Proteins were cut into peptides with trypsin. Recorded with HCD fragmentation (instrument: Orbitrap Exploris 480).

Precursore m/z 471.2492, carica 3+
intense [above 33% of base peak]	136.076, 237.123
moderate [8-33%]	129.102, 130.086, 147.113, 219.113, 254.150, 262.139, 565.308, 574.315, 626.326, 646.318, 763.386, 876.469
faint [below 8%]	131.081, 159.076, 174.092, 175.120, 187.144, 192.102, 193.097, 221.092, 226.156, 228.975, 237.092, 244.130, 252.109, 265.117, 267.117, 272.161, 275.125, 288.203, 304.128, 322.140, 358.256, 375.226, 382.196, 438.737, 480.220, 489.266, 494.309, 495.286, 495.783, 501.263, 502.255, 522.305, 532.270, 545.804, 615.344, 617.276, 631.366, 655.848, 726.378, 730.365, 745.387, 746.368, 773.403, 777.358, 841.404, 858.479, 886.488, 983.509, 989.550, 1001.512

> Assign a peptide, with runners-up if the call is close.
TYGTILHHNLDK, near certain

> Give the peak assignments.
237.123 is a2+, 136.076 is immonium Y, 763.386 is y6+, 574.315 is y10++, 626.326 is y5+, 254.150 is int(GTI-H2O), 129.102 is y1-H2O+, 147.113 is y1+, 262.139 is y2+, 876.469 is y7+, 130.086 is y1-NH3+, 565.308 is y10-H2O++, 489.266 is y4+, 382.196 is y6++, 193.097 is int(YG-CO), 265.117 is b2+, 438.737 is y7++, 480.220 is int(HNLD), 159.076 is int(GT), 322.140 is b3+, 275.125 is int(HH), 545.804 is y9++, 655.848 is y11++, 272.161 is int(GTI), 221.092 is int(YG), 252.109 is int(HN), 502.255 is int(LHHN), 989.550 is y8+, 244.130 is y2-H2O+, 375.226 is y3+, 131.081 is int(GT-CO), 304.128 is b3-H2O+

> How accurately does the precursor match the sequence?
With a calculated m/z of 471.2491, the error comes to +0.1 ppm.

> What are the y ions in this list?
y1, y2, y3, y4, y5, y6, y7, y8, y9, y10 and y11.

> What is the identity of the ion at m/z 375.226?
The peak at m/z 375.226 belongs to y3+, i.e. the last 3 residues (LDK), charge 1+.

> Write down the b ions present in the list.
b2 and b3.